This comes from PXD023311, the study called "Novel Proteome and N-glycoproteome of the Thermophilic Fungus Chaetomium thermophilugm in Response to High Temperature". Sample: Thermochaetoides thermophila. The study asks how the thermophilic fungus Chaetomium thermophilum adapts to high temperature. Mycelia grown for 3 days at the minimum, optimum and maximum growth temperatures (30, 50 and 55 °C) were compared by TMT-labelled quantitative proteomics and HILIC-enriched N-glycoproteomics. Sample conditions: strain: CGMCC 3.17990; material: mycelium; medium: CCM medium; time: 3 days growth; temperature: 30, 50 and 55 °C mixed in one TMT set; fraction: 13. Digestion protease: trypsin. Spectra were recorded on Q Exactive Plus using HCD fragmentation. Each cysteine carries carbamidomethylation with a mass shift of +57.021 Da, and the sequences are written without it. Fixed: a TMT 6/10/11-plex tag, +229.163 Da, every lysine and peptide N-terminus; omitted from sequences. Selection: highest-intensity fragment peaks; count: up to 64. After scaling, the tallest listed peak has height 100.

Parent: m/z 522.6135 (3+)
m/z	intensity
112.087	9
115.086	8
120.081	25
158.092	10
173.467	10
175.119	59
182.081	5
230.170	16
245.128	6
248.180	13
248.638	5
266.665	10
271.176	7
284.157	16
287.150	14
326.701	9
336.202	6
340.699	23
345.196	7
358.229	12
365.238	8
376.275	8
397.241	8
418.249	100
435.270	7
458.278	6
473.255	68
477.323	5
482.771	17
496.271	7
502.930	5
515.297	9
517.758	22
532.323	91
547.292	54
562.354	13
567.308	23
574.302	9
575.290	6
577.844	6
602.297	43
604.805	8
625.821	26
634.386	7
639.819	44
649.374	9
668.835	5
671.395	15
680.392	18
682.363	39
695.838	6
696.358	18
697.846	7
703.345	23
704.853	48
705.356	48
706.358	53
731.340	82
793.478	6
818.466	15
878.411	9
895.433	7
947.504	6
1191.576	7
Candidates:
1. QDEEFRPFIR (99%)
PTMs: only the fixed ones; Mass error: -0.9 ppm; Bonds covered: 9 of 9; Protein match: GPI inositol-deacylase winged helix domain-containing protein (CTHT_0070780, G0SFH0); Location: 106-115; Species: Chaetomium thermophilum; Measured neutral mass: 1564.819 Da; Residues the ladder does not order: none
Fragment matches: 418.25: y6++; 532.32: y4; 731.34: b4; 473.26: b2; 175.12: y1; 547.29: y8++; 639.82: b8++; 602.30: b3; 120.08: imm(F); 703.35: a4; 517.76: b6++; 696.36: b9++; 482.77: y7++; 230.17: cleaved tag; 818.47: y6-NH3; 671.40: y5-NH3; 358.23: b1; 266.67: y4++; 158.09: y1-NH3; 112.09: imm(R-NH3); 878.41: b5; 574.30: a3; 515.30: y4-NH3; 604.81: y9++; 271.18: y2-NH3; 1191.58: y9-NH3; 435.27: y3; 947.50: y7-NH3; 336.20: y5-NH3++; 245.13: PF internal